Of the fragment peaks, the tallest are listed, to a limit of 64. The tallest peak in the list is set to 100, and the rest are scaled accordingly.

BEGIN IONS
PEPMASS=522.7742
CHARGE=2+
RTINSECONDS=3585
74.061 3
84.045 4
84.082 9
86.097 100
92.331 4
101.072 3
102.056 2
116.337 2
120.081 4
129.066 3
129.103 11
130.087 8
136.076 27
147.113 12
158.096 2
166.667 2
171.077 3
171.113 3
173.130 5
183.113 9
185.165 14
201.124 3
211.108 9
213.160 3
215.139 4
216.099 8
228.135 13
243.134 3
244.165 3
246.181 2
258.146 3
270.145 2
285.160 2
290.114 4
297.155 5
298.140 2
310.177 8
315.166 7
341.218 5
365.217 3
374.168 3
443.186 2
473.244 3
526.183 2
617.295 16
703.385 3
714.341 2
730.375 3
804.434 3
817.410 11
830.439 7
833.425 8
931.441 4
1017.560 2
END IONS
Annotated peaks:
* 84.082 = imm K-NH3
* 86.097 = imm L/I
* 129.103 = y1-H2O
* 130.087 = y1-NH3
* 136.076 = imm Y
* 147.113 = y1
* 171.113 = internal-IG
* 173.130 = internal-SI-CO
* 183.113 = internal-SI-H2O
* 201.124 = internal-SI
* 211.108 = b2-NH3
* 228.135 = b2
* 258.146 = internal-SIG
* 297.155 = b3-H2O
* 298.140 = b3-NH3
* 310.177 = y2
* 315.166 = b3
* 473.244 = y3
* 617.295 = y5
* 730.375 = y6
* 817.410 = y7
Possible peptides:
- LNSIGSYYK [firm]
Precursor mass error: +4.9 ppm; Bond coverage: 6 of 8; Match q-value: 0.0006; Protein: Delta(24)-sterol reductase (Dhcr24, Q8VCH6); Position in protein: 293-301; Measured neutral mass: 1043.534 Da; Residues the ladder does not order: L1-N2, G5-S6

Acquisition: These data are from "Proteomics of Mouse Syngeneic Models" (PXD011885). Taxon: Mus musculus. For digestion, trypsin was used. Measured on Q Exactive (HCD).